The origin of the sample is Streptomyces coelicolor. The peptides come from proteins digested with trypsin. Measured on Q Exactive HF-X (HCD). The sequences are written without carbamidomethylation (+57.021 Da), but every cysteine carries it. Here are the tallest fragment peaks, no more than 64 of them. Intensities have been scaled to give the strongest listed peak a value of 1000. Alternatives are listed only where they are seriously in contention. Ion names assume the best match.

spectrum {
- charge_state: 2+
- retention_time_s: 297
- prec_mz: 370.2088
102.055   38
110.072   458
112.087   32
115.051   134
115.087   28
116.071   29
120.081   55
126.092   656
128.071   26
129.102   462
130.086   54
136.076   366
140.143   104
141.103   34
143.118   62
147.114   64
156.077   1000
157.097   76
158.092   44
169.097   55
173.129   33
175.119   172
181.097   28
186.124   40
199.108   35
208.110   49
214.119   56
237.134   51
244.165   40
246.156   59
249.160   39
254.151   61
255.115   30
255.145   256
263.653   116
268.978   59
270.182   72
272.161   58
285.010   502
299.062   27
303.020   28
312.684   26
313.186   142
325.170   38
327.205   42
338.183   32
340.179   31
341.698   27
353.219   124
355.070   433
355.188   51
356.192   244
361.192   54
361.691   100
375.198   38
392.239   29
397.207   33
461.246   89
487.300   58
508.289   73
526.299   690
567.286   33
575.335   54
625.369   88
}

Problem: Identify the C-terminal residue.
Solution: The residue is histidine (H).

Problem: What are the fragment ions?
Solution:
110.072: immonium H
115.051: b2
126.092: immonium K(ac)-NH3
129.102: int(GV-CO)
143.118: immonium K(ac)
156.077: y1
157.097: int(GV)
186.124: a3
214.119: b3
237.134: y2-H2O
244.165: int(K(ac)T-CO)
254.151: int(K(ac)T-H2O)
255.145: y2
263.653: y4^2
270.182: int(VK(ac))
272.161: int(K(ac)T)
313.186: y5^2
327.205: int(GVK(ac))
338.183: y3-H2O
341.698: y6^2
356.192: y3
361.691: precursor-NH3^2
508.289: y4-H2O
526.299: y4
625.369: y5

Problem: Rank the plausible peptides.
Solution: GGVK(ac)TVH, 99%